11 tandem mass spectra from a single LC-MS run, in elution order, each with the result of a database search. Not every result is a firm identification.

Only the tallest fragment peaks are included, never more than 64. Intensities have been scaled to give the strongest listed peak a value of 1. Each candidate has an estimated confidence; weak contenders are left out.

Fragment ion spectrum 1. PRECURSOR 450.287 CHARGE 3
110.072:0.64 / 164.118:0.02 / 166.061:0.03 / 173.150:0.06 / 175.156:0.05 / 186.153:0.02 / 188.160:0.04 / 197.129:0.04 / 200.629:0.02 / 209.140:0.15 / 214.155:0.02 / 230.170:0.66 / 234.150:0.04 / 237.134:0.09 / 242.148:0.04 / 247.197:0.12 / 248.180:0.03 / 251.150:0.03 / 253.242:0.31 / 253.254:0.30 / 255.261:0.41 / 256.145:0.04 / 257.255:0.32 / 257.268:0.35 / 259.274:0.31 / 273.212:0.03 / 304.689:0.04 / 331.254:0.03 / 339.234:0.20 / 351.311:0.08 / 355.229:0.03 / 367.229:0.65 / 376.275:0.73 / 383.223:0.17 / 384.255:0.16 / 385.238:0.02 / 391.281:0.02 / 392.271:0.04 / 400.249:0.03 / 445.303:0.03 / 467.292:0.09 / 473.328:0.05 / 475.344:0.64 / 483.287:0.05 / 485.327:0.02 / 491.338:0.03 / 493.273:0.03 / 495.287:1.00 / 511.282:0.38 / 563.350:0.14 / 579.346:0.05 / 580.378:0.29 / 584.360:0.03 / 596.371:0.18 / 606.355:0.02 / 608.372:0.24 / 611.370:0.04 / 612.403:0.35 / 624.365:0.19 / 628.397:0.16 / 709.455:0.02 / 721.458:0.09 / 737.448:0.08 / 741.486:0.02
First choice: (+229.16)-H(+15.99)QIIHVK(+229.16)
Assignment confidence: 40%
Lower-ranked matches: (+229.16)-HQIIH(+15.99)VK(+229.16), 35%; other, 25%
Too few site-determining ions to place the modification firmly.
Precursor neutral mass: 1347.839 Da
Annotation for the leading candidate: {"y1": 376.275, "y2": 475.344, "y3": 612.403, "b1": 383.223, "b2": 511.282, "b2 2+": 256.145, "b3": 624.365, "b4": 737.448, "b2-H2O": 493.273, "b3-H2O": 606.355, "a1": 355.229, "a2": 483.287, "a3": 596.371, "a4": 709.455, "H immonium": 110.072, "cleaved tag": 230.170}

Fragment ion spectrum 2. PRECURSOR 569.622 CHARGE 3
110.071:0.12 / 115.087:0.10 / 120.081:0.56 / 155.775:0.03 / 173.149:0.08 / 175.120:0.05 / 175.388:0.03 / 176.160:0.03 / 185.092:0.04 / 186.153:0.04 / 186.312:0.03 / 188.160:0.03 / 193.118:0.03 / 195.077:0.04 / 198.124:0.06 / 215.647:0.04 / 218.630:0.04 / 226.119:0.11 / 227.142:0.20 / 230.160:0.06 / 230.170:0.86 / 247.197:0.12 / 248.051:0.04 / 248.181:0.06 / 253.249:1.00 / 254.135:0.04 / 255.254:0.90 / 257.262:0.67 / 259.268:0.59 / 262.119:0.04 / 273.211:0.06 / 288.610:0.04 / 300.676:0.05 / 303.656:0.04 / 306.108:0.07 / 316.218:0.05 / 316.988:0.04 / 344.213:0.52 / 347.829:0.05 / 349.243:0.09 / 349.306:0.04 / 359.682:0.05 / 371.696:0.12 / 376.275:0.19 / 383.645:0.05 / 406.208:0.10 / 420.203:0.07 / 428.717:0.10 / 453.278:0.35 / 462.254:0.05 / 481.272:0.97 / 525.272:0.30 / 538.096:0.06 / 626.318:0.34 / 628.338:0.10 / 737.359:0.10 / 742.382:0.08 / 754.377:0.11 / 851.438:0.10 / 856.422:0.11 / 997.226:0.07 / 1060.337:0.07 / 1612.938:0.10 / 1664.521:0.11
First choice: [+229.1629]-NHFNNPQTC[+45.9877]K[+229.1629]
Assignment confidence: 90%
Precursor neutral mass: 1705.844 Da
Annotation: {"y1": 376.275, "y2": 525.272, "y3": 626.318, "y4": 754.377, "y5": 851.438, "b1": 344.213, "b2": 481.272, "b3": 628.338, "b4": 742.382, "b4 2+": 371.696, "b5": 856.422, "b5 2+": 428.717, "y4-NH3": 737.359, "b5-NH3 2+": 420.203, "a1": 316.218, "a2": 453.278, "H immonium": 110.071, "F immonium": 120.081, "cleaved tag": 230.170}

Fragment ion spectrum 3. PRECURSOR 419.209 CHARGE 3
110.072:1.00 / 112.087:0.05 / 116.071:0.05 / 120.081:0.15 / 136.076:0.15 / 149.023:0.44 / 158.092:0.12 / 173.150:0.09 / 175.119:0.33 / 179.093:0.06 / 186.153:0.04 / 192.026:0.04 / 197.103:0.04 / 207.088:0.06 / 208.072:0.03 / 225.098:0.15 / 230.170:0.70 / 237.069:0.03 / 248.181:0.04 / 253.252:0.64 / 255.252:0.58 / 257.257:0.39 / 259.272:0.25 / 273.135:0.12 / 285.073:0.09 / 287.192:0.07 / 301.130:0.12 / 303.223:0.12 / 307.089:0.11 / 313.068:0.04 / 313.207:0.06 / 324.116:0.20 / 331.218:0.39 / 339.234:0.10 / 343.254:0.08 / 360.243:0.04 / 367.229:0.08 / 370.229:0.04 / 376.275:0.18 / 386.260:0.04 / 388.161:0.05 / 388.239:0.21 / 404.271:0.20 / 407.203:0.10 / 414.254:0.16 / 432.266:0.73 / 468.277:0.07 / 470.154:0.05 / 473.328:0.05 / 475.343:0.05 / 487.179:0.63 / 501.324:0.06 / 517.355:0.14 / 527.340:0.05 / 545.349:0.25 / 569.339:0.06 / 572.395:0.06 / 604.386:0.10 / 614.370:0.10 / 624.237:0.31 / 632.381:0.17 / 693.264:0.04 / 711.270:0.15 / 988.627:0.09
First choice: [+229.1629]-TTLSHYC[+45.9877]R
Assignment confidence: 90%
Precursor neutral mass: 1254.605 Da
Annotation: {"y1": 175.119, "y2": 324.116, "y3": 487.179, "y4": 624.237, "y5": 711.270, "b1": 331.218, "b2": 432.266, "b3": 545.349, "b4": 632.381, "y1-NH3": 158.092, "y2-NH3": 307.089, "y3-NH3": 470.154, "y5-H2O": 693.264, "b2-H2O": 414.254, "b3-H2O": 527.340, "b4-H2O": 614.370, "a1": 303.223, "a2": 404.271, "a3": 517.355, "a4": 604.386, "int. SH-CO": 197.103, "int. SH-H2O": 207.088, "int. SH": 225.098, "int. HY-CO": 273.135, "int. YC[+45.9877]-CO": 285.073, "int. HY": 301.130, "int. YC[+45.9877]": 313.068, "int. SHY": 388.161, "H immonium": 110.072, "R-NH3 immonium": 112.087, "Y immonium": 136.076, "cleaved tag": 230.170}

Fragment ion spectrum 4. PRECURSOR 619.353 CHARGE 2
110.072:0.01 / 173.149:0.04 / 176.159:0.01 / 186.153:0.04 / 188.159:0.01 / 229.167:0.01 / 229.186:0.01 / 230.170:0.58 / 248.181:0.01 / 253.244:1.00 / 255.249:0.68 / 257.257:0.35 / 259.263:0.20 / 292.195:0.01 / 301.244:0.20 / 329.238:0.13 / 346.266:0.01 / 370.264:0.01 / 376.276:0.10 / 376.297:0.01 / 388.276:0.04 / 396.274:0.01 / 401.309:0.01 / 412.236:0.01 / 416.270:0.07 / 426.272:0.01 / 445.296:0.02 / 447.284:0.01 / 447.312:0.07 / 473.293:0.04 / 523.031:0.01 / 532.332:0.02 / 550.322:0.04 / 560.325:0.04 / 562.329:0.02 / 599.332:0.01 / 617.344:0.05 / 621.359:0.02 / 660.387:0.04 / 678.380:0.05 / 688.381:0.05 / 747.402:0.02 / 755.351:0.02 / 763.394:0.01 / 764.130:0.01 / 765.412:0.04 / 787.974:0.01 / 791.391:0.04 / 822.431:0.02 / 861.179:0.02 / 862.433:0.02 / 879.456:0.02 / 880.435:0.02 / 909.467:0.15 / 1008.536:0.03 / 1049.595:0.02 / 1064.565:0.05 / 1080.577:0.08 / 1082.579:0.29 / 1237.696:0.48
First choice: [+229.1629]-VSGSGACAK[+229.1629]
Assignment confidence: 90%
Precursor neutral mass: 1236.691 Da
Annotation: {"y1": 376.276, "y2": 447.312, "y3": 550.322, "y4": 621.359, "y5": 678.380, "y6": 765.412, "y7": 822.431, "y8": 909.467, "b1": 329.238, "b2": 416.270, "b3": 473.293, "b4": 560.325, "b5": 617.344, "b6": 688.381, "b7": 791.391, "b8": 862.433, "y6-H2O": 747.402, "b5-H2O": 599.332, "a1": 301.244, "a2": 388.276, "a3": 445.296, "a4": 532.332, "a6": 660.387, "a7": 763.394, "precursor": 1237.696, "cleaved tag": 230.170}

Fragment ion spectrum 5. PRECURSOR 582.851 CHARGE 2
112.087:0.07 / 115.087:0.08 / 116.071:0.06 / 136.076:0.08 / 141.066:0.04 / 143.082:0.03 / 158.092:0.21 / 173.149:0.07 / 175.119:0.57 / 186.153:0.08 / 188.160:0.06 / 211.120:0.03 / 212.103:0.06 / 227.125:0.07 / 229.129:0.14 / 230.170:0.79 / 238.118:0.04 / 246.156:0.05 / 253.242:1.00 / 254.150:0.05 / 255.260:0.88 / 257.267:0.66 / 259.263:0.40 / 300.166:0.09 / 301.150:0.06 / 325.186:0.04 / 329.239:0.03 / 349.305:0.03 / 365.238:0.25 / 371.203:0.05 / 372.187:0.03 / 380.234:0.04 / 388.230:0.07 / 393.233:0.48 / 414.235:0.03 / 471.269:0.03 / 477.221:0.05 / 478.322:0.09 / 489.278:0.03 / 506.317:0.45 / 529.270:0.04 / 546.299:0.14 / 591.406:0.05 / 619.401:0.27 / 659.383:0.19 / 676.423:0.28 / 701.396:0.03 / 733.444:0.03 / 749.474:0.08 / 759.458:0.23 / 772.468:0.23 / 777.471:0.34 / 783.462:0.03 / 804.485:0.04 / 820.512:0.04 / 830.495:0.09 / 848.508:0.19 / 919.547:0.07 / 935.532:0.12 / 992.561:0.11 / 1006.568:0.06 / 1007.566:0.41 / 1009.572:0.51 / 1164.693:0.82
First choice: (+229.16)-YLLGTAAAR
Assignment confidence: 99%
Cleavages seen: 8 of 8; Precursor neutral mass: 1163.687 Da; Order not shown by the fragments: none
Annotation: {"y1": 175.119, "y2": 246.156, "y4": 388.230, "y5": 489.278, "y6": 546.299, "y7": 659.383, "y8": 772.468, "b1": 393.233, "b2": 506.317, "b3": 619.401, "b4": 676.423, "b5": 777.471, "b6": 848.508, "b7": 919.547, "y1-NH3": 158.092, "y2-NH3": 229.129, "y3-NH3": 300.166, "y4-NH3": 371.203, "y5-H2O": 471.269, "y6-NH3": 529.270, "b5-H2O": 759.458, "b6-H2O": 830.495, "a1": 365.238, "a2": 478.322, "a3": 591.406, "a5": 749.474, "a6": 820.512, "precursor": 1164.693, "int. AA-CO": 115.087, "int. AA": 143.082, "int. GTAA": 301.150, "R-NH3 immonium": 112.087, "Y immonium": 136.076, "cleaved tag": 230.170}

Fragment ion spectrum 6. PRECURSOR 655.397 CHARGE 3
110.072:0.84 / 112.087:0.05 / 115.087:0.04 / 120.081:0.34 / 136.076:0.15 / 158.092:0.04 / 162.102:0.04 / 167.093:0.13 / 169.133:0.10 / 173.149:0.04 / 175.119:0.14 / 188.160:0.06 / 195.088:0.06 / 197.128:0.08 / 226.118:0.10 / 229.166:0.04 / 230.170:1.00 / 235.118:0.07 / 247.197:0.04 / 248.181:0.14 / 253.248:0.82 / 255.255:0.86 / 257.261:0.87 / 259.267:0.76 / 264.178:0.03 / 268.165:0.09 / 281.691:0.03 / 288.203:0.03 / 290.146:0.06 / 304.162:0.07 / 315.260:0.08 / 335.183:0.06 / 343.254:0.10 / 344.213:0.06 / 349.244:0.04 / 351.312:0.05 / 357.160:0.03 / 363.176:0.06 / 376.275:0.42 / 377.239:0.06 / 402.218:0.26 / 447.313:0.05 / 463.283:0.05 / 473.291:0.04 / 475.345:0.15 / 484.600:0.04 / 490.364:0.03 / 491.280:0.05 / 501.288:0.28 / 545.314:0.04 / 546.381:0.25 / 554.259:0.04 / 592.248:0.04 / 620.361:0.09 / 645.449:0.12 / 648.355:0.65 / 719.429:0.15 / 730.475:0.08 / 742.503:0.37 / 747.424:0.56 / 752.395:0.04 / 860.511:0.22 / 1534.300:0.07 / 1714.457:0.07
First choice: (+229.16)-GDVFVIPAGHPVAVK(+229.16)
Assignment confidence: 99%
Cleavages seen: 10 of 14; Precursor neutral mass: 1963.169 Da; Order not shown by the fragments: G1-D2, P7-H10
Annotation: {"y1": 376.275, "y2": 475.345, "y3": 546.381, "y4": 645.449, "y5": 742.503, "b2": 402.218, "b3": 501.288, "b4": 648.355, "b5": 747.424, "b6": 860.511, "a3": 473.291, "a4": 620.361, "a5": 719.429, "int. PAG": 226.118, "int. PVA": 268.165, "int. PAGH": 363.176, "H immonium": 110.072, "F immonium": 120.081, "cleaved tag": 230.170}

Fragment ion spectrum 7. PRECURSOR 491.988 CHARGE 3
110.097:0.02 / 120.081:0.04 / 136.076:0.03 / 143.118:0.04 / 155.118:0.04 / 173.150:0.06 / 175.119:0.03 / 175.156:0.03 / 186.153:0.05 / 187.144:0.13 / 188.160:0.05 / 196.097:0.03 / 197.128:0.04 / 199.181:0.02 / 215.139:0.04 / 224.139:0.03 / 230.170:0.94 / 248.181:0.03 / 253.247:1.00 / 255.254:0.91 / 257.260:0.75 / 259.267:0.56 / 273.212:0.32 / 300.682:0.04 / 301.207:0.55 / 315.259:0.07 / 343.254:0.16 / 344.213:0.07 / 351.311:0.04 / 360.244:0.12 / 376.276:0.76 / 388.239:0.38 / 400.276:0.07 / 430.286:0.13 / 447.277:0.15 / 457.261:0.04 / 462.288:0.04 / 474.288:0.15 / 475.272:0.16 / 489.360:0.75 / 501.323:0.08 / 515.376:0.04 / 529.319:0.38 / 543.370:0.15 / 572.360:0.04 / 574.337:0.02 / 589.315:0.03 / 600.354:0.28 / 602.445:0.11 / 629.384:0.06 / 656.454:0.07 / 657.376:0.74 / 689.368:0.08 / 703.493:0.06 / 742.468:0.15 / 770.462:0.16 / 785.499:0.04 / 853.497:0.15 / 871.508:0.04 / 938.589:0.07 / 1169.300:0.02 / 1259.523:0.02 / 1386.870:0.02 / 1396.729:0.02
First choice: (+229.16)-LGEAGLTLLK(+229.16) via the M+1 peak
Assignment confidence: 99%
Cleavages seen: 9 of 9; Precursor neutral mass: 1472.942 Da (M+1 peak); Order not shown by the fragments: none
Annotation: {"y1": 376.276, "y2": 489.360, "y3": 602.445, "y4": 703.493, "b1": 343.254, "b2": 400.276, "b3": 529.319, "b4": 600.354, "b5": 657.376, "b6": 770.462, "b7": 871.508, "b7-H2O": 853.497, "a1": 315.259, "a3": 501.323, "a4": 572.360, "a5": 629.384, "a6": 742.468, "cleaved tag": 230.170}

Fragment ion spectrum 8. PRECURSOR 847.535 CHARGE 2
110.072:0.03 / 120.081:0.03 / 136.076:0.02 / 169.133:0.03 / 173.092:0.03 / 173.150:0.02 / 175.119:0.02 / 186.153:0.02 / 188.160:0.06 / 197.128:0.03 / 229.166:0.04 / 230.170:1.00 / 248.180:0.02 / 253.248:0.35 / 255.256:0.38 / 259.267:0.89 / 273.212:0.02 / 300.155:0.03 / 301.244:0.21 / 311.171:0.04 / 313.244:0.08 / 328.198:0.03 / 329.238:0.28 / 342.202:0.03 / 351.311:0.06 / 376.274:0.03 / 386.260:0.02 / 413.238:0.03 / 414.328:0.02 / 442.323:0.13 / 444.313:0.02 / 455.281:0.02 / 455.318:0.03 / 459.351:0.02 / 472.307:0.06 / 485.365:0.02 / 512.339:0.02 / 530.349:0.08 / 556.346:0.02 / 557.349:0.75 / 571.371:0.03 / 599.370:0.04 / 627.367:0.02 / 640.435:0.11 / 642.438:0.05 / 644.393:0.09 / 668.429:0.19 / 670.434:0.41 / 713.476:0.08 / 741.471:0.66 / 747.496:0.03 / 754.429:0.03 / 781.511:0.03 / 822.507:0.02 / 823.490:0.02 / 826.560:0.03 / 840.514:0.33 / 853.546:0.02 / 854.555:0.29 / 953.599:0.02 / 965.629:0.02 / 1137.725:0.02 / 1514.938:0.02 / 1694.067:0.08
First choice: (+229.16)-VLDLAIPVNK(+229.16)PG
Assignment confidence: 99%
Cleavages seen: 9 of 11; Precursor neutral mass: 1693.055 Da; Order not shown by the fragments: P7-V8, P11-G12
Annotation: {"y2": 173.092, "y3": 530.349, "y4": 644.393, "y6": 840.514, "y7": 953.599, "y9": 1137.725, "b1": 329.238, "b2": 442.323, "b3": 557.349, "b4": 670.434, "b5": 741.471, "b6": 854.555, "y3-H2O": 512.339, "y4-NH3": 627.367, "y6-NH3": 823.490, "a1": 301.244, "a2": 414.328, "a4": 642.438, "a5": 713.476, "a6": 826.560, "precursor": 1694.067, "int. PV-CO": 169.133, "int. PV": 197.128, "int. DLA": 300.155, "int. PVN": 311.171, "int. LDL": 342.202, "int. LDLA": 413.238, "int. NK(+229.16)-CO": 444.313, "int. K(+229.16)P": 455.318, "int. NK(+229.16)": 472.307, "int. PVNK(+229.16)": 668.429, "cleaved tag": 230.170}

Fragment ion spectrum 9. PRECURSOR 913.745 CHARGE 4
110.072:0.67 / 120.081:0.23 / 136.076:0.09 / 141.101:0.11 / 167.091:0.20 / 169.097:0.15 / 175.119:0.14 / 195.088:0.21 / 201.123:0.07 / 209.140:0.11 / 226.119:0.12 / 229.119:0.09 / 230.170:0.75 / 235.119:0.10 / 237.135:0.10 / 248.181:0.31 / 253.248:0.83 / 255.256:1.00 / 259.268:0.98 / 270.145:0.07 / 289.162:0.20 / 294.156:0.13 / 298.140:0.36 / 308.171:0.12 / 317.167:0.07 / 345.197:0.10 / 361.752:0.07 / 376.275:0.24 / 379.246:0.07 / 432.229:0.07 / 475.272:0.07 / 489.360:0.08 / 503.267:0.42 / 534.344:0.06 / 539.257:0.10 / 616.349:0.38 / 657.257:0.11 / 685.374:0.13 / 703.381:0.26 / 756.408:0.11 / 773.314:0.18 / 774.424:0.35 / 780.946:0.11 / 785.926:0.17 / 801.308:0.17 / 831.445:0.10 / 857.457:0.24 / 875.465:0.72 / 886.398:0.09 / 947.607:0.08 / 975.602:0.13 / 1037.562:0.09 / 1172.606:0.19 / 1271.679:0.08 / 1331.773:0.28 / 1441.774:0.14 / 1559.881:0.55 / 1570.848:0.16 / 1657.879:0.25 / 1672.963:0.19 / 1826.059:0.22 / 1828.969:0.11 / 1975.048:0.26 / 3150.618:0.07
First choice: (+229.16)-DSAISATPAEVLGHVFGLSPQEVNELK(+229.16)N(+0.98)NR
Assignment confidence: 45%
Lower-ranked matches: (+229.16)-DSAISATPAEVLGHVFGLSPQEVN(+0.98)ELK(+229.16)NNR, 30%; (+229.16)-DSAISATPAEVLGHVFGLSPQ(+0.98)EVNELK(+229.16)NNR, 15%
Too few site-determining ions to place the modification firmly.
Precursor neutral mass: 3650.951 Da
Annotation for the leading candidate: {"y1": 175.119, "y2": 289.162, "y11": 1570.848, "y11 2+": 785.926, "y12": 1657.879, "y15": 1975.048, "y16 2+": 1037.562, "b1": 345.197, "b2": 432.229, "b3": 503.267, "b4": 616.349, "b5": 703.381, "b6": 774.424, "b7": 875.465, "b10": 1172.606, "b11": 1271.679, "b13": 1441.774, "b5-H2O": 685.374, "b6-H2O": 756.408, "b7-H2O": 857.457, "a3": 475.272, "int. ATP": 270.145, "int. GHV": 294.156, "int. PAE": 298.140, "int. LGH": 308.171, "H immonium": 110.072, "F immonium": 120.081, "cleaved tag": 230.170}

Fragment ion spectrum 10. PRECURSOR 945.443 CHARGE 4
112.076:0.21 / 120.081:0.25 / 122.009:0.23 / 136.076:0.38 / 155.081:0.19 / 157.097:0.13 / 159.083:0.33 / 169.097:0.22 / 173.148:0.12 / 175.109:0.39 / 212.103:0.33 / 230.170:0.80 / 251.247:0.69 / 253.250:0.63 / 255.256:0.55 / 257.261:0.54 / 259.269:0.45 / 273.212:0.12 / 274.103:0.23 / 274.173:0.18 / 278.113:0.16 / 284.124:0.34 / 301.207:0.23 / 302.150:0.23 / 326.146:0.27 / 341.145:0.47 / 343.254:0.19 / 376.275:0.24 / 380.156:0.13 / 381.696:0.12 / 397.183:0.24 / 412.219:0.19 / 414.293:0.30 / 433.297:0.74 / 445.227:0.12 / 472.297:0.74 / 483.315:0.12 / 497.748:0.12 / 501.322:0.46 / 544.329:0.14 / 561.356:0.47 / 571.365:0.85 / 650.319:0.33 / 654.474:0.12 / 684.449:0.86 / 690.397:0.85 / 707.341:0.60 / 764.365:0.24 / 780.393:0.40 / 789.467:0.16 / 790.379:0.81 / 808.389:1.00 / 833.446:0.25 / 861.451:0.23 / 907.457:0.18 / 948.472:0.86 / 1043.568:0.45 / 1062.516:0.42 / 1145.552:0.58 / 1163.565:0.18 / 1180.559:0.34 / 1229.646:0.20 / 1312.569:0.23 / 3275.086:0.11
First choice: [+229.1629]-LEVLC[+45.9877]DNTC[+45.9877]PADGVGVYN[+0.9840]PGFWGMNIEQGK[+229.1629] via the M+1 peak
Assignment confidence: 50%
Lower-ranked matches: [+229.1629]-LEVLC[+45.9877]DNTC[+45.9877]PADGVGVYNPGFWGMN[+0.9840]IEQGK[+229.1629] via the M+1 peak, 25%; [+229.1629]-LEVLC[+45.9877]DNTC[+45.9877]PADGVGVYNPGFWGMNIEQGK[+229.1629] via the M+2 peak, 10%
Either deamidation, or the instrument picked a heavier isotope.
Precursor neutral mass: 3777.743 Da (M+1 peak)
Annotation for the leading candidate: {"y1": 376.275, "y2": 433.297, "y3": 561.356, "y4": 690.397, "b1": 343.254, "b2": 472.297, "b3": 571.365, "b4": 684.449, "b5": 833.446, "b6": 948.472, "b7": 1062.516, "b8": 1163.565, "b9": 1312.569, "y3-NH3": 544.329, "b8-H2O": 1145.552, "int. PAD": 284.124, "int. PGF": 302.150, "int. PADG": 341.145, "F immonium": 120.081, "Y immonium": 136.076, "cleaved tag": 230.170}

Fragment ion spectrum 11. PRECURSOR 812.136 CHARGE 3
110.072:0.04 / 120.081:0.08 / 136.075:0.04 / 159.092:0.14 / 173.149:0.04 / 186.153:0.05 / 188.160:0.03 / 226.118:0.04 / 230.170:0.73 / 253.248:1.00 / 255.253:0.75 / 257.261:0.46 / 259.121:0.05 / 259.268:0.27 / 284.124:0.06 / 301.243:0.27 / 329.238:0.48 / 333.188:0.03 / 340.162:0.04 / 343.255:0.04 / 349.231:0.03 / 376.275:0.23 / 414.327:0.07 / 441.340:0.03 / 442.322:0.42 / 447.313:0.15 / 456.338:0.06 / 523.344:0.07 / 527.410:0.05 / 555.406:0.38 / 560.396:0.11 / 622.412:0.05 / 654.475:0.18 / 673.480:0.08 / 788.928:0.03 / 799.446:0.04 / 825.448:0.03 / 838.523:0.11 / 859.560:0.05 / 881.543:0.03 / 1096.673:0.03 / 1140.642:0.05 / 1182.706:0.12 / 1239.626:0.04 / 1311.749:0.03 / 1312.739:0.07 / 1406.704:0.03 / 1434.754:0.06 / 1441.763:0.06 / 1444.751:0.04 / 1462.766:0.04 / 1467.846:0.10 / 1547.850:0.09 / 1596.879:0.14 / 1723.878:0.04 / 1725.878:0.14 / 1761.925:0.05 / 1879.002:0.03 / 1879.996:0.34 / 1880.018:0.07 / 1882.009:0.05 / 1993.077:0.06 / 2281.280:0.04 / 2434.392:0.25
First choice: (+229.16)-VILPADEGVESTIWLLAK(+229.16), carrying a sodium ion in place of a proton (+21.982 Da) at an undetermined site
Assignment confidence: 90%
Precursor neutral mass: 2433.386 Da
Annotation: {"y1": 376.275, "y2": 447.313, "y3": 560.396, "y4": 673.480, "y5": 859.560, "y9": 1311.749, "y11": 1467.846, "y12": 1596.879, "y15": 1879.996, "y16": 1993.077, "b1": 329.238, "b2": 442.322, "b3": 555.406, "b6": 838.523, "b12": 1462.766, "b14": 1761.925, "b12-H2O": 1444.751, "a1": 301.243, "a2": 414.327, "a3": 527.410, "precursor": 2434.392, "int. PAD": 284.124, "W immonium": 159.092, "cleaved tag": 230.170}

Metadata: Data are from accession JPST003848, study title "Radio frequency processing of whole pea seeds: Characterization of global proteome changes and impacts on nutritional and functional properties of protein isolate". Sample species: Lathyrus oleraceus subsp. oleraceus. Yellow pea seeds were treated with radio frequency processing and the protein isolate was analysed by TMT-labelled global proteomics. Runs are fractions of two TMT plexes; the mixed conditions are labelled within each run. Sample details: material: seed protein isolate. The protease here was trypsin. Recorded on Q Exactive.